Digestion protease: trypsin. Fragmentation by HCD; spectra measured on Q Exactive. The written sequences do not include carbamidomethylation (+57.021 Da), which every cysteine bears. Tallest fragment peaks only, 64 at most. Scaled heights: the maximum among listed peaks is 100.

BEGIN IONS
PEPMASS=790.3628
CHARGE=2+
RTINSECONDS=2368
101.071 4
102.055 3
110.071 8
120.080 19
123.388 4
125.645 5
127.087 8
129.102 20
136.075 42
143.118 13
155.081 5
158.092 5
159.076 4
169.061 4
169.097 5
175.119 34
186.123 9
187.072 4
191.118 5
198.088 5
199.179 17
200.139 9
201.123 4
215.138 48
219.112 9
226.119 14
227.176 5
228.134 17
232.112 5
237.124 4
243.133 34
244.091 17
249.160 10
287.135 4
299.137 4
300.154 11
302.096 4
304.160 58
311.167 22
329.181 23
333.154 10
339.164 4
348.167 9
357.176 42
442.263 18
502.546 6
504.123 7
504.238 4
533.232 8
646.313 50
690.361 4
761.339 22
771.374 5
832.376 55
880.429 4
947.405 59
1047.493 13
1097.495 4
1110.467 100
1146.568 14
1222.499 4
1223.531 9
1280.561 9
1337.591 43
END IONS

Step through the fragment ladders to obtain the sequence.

At charge 2+, a precursor m/z of 790.3628 gives a neutral mass of 1578.711 Da.

y series, read from the C-terminus, starting from water plus a proton (19.018):
y1 175.119: +156.101 = R
y2 304.160: +129.041 = E
y4 533.232: +229.072 = perhaps D + N (order unknown)
y5 646.313: +113.081 = L/I
y6 761.339: +115.026 = D
y7 832.376: +71.037 = A
y8 947.405: +115.029 = D
y9 1110.467: +163.062 = Y
y11 1280.561: +170.094 = perhaps A + V, or G + L/I (order unknown)
y12 1337.591: +57.030 = G
From the last y ion up to MH+: 242.13 = perhaps E + L/I, or K + N (order unknown)

b series, N-terminal residue first, counted from a proton (1.007):
b2 243.133: +242.126 = perhaps E + L/I, or K + N (order unknown)
b3 300.154: +57.021 = G
b4 357.176: +57.022 = G
b? 1047.493: +690.317 = an unassigned stretch

From b 357.176, y 1110.467 and the neutral mass: 113.08 = L/I

Together the steps give [242.126]GGLYDADL[229.072]ER, with each open stretch written as its mass. Mass does not tell L from I, so L stands for either.

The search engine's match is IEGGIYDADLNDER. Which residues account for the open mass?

The gap of 242.126 is IE, calculated 242.127.
The gap of 229.072 is ND, calculated 229.070.
The whole peptide comes to 1578.716 Da, against 1578.711 measured.

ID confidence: 0.99
Fragment ions: 175.12 is y1 | 304.16 is y2 | 533.23 is y4 | 646.31 is y5 | 761.34 is y6 | 832.38 is y7 | 947.41 is y8 | 1110.47 is y9 | 1280.56 is y11 | 1337.59 is y12 | 243.13 is b2 | 300.15 is b3 | 357.18 is b4 | 1047.49 is b10 | 158.09 is y1-NH3 | 287.14 is y2-NH3 | 339.16 is b4-H2O | 215.14 is a2 | 329.18 is a4 | 159.08 is internal EG-CO | 169.06 is internal EG-H2O | 187.07 is internal EG | 200.14 is internal LN-CO | 228.13 is internal LN | 244.09 is internal EGG | 302.10 is internal DAD | 102.06 is immonium E | 136.08 is immonium Y